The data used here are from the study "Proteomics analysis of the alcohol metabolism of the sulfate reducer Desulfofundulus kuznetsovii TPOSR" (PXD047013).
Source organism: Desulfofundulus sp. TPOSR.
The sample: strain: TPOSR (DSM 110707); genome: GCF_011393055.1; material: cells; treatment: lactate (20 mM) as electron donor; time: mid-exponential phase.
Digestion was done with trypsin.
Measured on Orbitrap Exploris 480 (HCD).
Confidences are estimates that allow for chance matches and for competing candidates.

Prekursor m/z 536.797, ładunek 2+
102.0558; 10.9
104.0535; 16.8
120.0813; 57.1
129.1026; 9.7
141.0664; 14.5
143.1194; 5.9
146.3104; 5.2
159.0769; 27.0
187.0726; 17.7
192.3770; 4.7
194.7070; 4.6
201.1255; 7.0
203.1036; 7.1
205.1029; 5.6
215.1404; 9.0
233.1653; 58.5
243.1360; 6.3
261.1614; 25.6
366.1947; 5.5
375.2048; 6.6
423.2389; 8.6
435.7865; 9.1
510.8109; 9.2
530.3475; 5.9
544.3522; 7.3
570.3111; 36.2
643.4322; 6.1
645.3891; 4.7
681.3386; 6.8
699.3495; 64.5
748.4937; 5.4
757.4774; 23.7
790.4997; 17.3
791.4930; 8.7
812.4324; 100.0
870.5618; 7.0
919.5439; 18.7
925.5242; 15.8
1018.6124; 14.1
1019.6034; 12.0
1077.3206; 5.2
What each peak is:
imm. E 102.0558
imm. F 120.0813
int IE-CO 215.1404
a(2)+ 233.1653
int IE 243.1360
b(2)+ 261.1614
y(3)+ 423.2389
y(4)+ 570.3111
y(5)-H2O+ 681.3386
y(5)+ 699.3495
y(6)+ 812.4324
y(7)+ 925.5242
Peptide call: FLIEFFTR (confidence 0.99)
Chemical formula: C54H77N11O12 | Matched intensity: 58% | Bonds covered: 5 of 7 | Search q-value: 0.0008 | Precursor neutral mass: 1071.579 Da | Order not fixed by the main ion series: F6-R8